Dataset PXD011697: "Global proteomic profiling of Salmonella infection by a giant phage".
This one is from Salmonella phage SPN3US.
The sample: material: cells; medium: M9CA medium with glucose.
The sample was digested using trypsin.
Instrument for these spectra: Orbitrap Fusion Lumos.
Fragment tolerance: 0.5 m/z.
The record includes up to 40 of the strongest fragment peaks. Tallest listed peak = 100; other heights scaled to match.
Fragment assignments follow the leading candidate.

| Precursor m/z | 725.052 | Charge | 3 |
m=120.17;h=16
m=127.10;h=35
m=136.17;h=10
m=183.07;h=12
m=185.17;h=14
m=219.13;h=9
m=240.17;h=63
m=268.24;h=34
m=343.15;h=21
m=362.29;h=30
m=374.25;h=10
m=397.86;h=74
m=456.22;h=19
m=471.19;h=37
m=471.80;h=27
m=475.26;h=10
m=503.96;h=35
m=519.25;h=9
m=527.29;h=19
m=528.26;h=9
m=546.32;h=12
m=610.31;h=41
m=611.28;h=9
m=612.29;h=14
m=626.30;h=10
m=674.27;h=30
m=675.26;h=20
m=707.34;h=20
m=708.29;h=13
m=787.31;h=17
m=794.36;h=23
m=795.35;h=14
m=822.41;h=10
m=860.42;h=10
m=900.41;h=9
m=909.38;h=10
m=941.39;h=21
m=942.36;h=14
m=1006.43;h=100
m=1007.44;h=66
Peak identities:
374.25: y3
475.26: y4
546.32: y5
675.26: y6
822.41: y7
909.38: y8
1006.43: y9
503.96: y9++
268.24: b2
610.31: b5
362.29: b6++
794.36: b7
397.86: b7++
941.39: b8
471.19: b8++
900.41: b16++
127.10: a1
240.17: a2
120.17: Imm-F
611.28: b5 isotope
795.35: b7 isotope
942.36: b8 isotope
1007.44: y9 isotope
Putative IDs:
* [Carbamidomethyl]-PIPNMLAM[Oxidation]LLPSFEATNLK (fair)
Measured neutral mass: 2172.134 Da